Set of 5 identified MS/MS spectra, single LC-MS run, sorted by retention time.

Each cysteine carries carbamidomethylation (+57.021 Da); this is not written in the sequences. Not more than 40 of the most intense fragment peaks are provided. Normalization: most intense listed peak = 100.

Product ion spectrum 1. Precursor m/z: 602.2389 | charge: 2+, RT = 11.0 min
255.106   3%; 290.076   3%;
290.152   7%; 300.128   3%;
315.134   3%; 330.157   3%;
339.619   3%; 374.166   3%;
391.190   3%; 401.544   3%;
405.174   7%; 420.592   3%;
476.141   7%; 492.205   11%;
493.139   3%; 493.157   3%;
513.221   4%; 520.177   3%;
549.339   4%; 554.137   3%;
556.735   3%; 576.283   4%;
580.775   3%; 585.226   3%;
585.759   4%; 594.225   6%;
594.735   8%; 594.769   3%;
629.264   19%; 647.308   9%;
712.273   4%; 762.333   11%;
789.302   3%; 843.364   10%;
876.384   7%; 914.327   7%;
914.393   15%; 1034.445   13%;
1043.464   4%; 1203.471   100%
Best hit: CEADVHSDDR (very high)
Calculated mass: 1202.4622 Da
Precursor error: +0.9 ppm
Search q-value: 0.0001
Taxon: Caulobacter vibrioides
Labelled peaks: [(1203.471, "precursor"), (629.264, "y5"), (914.393, "y8"), (492.205, "y4"), (843.364, "y7"), (405.174, "y3"), (476.141, "b4"), (290.152, "y2"), (914.327, "b8"), (513.221, "y9-H2O++"), (712.273, "b6"), (315.134, "y5++"), (290.076, "b2")]

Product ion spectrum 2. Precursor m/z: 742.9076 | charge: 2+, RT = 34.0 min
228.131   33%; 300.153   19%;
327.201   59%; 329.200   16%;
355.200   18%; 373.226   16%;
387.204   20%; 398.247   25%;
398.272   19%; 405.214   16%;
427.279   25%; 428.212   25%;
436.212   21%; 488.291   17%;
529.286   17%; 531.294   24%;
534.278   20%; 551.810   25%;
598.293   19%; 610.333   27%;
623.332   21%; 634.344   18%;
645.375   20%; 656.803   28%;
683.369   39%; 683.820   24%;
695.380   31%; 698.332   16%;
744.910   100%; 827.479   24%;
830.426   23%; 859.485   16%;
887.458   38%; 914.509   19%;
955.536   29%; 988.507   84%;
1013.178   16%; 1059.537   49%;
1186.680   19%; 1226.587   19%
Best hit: VQVVATDDVAAAVAR (high)
Calculated mass: 1483.7995 Da
Precursor error: +0.8 ppm
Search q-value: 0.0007
Taxon: Caulobacter vibrioides
Labelled peaks: [(988.507, "y10"), (327.201, "b3"), (1059.537, "y11"), (887.458, "y9"), (228.131, "b2"), (695.380, "b7-H2O"), (398.247, "y4-H2O"), (329.200, "y7++")]

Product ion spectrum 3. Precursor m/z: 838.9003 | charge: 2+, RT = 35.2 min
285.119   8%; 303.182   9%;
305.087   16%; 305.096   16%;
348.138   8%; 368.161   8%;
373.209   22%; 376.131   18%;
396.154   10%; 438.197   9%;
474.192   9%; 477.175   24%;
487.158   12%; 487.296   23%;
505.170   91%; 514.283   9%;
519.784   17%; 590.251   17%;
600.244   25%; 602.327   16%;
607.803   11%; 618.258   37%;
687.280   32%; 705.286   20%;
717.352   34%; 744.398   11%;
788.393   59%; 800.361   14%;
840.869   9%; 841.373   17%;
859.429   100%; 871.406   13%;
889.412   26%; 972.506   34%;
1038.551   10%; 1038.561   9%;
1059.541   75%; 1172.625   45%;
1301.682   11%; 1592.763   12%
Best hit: SGCAEISIAADDLAQR (very high)
Calculated mass: 1675.7835 Da
Precursor error: +1.5 ppm
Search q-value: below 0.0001
Taxon: Caulobacter vibrioides
Labelled peaks: [(859.429, "y8"), (505.170, "b5"), (1059.541, "y10"), (788.393, "y7"), (1172.625, "y11"), (618.258, "b6"), (717.352, "y6"), (972.506, "y9"), (687.280, "b7-H2O"), (889.412, "b9"), (600.244, "b6-H2O"), (477.175, "a5"), (487.296, "y4"), (705.286, "b7"), (376.131, "b4"), (305.087, "b3"), (602.327, "y5"), (800.361, "b8-H2O"), (871.406, "b9-H2O"), (487.158, "b5-H2O"), (1301.682, "y12"), (303.182, "y2")]

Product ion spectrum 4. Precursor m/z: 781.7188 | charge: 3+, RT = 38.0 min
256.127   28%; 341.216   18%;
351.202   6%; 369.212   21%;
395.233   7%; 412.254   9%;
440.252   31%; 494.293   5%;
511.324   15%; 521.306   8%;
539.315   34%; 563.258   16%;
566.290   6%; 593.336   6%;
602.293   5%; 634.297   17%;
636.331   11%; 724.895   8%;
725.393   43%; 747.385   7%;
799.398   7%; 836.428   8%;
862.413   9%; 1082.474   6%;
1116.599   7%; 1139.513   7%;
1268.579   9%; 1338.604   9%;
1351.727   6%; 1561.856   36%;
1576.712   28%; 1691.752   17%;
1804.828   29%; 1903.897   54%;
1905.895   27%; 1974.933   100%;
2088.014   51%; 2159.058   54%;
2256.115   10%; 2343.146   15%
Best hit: SPALAVIDTHAGAGGYDLAGEMAR (very high)
Calculated mass: 2342.1325 Da
Precursor error: +0.9 ppm
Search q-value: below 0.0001
Taxon: Caulobacter vibrioides
Labelled peaks: [(1974.933, "y20"), (2159.058, "y22"), (1903.897, "y19"), (2088.014, "y21"), (539.315, "b6"), (440.252, "b5"), (1804.828, "y18"), (1576.712, "y16"), (256.127, "b3"), (369.212, "b4"), (341.216, "a4"), (634.297, "y6"), (1691.752, "y17"), (563.258, "y5"), (511.324, "a6"), (2343.146, "precursor"), (2256.115, "y23"), (862.413, "y8"), (1338.604, "y14"), (412.254, "a5"), (521.306, "b6-H2O"), (1139.513, "y11"), (747.385, "y7"), (351.202, "b4-H2O"), (1082.474, "y10")]

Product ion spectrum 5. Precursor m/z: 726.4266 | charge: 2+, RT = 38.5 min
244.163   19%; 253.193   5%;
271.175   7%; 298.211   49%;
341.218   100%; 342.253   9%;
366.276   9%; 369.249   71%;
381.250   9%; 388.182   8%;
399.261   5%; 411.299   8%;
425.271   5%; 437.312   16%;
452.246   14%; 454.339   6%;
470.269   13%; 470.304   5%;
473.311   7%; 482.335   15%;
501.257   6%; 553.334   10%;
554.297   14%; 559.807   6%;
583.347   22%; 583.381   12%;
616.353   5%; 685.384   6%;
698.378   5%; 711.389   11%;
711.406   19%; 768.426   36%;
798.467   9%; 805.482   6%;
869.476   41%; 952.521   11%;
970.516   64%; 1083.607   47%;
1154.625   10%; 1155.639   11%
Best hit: AILALTTGGAIEPPK (very high)
Calculated mass: 1450.8395 Da
Precursor error: -0.6 ppm
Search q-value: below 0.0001
Taxon: Caulobacter vibrioides
Labelled peaks: [(341.218, "y3"), (369.249, "b4"), (970.516, "y10"), (298.211, "b3"), (1083.607, "y11"), (869.476, "y9"), (768.426, "y8"), (583.347, "y5"), (244.163, "y2"), (711.406, "y7"), (482.335, "b5"), (452.246, "y4-H2O"), (470.269, "y4"), (583.381, "b6"), (952.521, "y10-H2O"), (1154.625, "y12"), (798.467, "b9"), (411.299, "internal ILAL"), (454.339, "a5"), (399.261, "internal LALT")]

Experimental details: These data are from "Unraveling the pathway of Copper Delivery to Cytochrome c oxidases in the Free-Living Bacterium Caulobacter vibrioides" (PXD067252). Sample from Caulobacter vibrioides NA1000. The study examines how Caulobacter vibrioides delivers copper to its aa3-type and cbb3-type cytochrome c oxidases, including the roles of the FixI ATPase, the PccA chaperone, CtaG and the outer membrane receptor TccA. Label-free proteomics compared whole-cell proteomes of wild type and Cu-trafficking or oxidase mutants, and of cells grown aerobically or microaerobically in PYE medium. Cleaved with trypsin. Instrument: timsTOF Pro.